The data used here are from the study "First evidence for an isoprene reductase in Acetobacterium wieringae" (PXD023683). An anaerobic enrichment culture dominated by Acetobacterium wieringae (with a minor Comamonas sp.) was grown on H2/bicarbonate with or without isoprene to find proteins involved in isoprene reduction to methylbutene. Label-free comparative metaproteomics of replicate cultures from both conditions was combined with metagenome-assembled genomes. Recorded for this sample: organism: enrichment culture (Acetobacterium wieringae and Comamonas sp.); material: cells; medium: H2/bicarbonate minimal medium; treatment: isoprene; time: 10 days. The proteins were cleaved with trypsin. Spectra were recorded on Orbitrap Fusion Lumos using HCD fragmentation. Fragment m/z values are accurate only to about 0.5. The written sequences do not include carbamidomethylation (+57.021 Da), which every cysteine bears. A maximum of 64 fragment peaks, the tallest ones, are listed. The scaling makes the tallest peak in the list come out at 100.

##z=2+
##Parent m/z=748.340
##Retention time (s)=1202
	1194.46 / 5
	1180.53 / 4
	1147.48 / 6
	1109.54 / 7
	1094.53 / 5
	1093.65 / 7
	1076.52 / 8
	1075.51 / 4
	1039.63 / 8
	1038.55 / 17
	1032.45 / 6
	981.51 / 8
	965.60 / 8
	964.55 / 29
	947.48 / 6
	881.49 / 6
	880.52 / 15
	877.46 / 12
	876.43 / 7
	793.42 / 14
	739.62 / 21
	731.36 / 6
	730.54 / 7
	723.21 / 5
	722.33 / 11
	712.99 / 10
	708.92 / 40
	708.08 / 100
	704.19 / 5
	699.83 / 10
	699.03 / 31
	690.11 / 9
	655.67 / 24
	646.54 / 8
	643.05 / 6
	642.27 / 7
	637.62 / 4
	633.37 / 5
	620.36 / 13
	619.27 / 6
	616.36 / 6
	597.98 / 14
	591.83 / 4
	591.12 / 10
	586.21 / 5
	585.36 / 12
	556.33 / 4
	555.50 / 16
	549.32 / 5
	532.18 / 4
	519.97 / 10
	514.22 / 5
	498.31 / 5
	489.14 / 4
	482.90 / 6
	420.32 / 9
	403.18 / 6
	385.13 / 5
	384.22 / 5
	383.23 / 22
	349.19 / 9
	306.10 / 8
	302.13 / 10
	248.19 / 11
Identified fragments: 964.55 y9; 655.67 y12^2; 739.62 precursor-H2O^2; 597.98 y11^2; 620.36 y6; 877.46 y8; 248.19 y2; 302.13 b3; 712.99 y13^2; 420.32 y4; 349.19 y3; 1076.52 b10 or y10-NH3; 965.60 y9 isotope; 876.43 b8; 1093.65 y10; 403.18 b4; 482.90 y9^2; 619.27 b6; 1147.48 b11; 385.13 b4-H2O; 514.22 b5-H2O; 1094.53 y10 isotope; 549.32 y5; 532.18 b5; 1075.51 y10-H2O
Sequence: ADDTESKEAEATTK
Conf.: 99%
Modified residues: none; Intensity explained: 35%; Bond coverage: 11 of 13; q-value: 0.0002; Precursor neutral mass: 1494.665 Da; Residues the ladder does not order: K7-E8, T13-K14